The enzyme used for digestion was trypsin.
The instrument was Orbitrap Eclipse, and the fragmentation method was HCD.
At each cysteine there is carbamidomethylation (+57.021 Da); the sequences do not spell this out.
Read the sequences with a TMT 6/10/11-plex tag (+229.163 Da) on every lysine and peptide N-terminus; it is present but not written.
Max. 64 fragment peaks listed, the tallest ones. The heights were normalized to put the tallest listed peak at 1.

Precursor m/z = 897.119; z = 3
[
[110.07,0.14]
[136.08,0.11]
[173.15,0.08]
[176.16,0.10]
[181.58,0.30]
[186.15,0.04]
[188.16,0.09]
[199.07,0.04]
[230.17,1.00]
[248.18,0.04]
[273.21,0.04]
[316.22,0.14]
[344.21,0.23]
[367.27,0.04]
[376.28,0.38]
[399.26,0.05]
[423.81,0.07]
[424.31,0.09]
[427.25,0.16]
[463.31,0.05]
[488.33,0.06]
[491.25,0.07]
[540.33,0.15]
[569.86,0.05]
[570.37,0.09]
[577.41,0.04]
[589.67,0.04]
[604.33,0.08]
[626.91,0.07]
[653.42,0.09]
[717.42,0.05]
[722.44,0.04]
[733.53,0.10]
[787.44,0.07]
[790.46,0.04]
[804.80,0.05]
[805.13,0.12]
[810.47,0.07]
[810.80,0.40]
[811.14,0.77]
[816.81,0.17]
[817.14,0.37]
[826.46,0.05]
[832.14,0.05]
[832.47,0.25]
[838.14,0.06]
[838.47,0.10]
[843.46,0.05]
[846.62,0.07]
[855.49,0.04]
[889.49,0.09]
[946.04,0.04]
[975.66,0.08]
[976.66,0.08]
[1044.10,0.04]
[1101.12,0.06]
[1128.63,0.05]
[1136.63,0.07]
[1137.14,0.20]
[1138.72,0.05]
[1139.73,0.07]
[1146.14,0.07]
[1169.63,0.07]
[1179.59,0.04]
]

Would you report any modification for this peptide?
Yes, this peptide has oxidation on M2, phosphorylation on S5 and phosphorylation on S8.

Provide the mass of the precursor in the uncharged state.
Neutral mass = 3 × (m/z − 1.00728) = 2688.335 Da.

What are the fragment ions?
230.17	intact tag
376.28	y1
344.21	b1
427.25	b2-64
540.33	b3-64
316.22	a1
136.08	imm. Y
733.53	y2
653.42	b4-64
976.66	y4 isotope
604.33	b3
975.66	y4
423.81	y3^2+
846.62	y3
491.25	b2
488.33	y4^2+
1138.72	y5
717.42	b4
569.86	y5^2+
367.27	y2^2+

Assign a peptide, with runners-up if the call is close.
- NM[+15.9949]LLS[+79.9663]EES[+79.9663]ELYEIKK	very strong

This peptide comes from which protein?
Uncharacterized protein (PF3D7_1003000, Q8IK06), residues 778 to 792.

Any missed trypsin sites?
It contains 1, located after K14.

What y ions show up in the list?
y1, y2, y3, y4 and y5.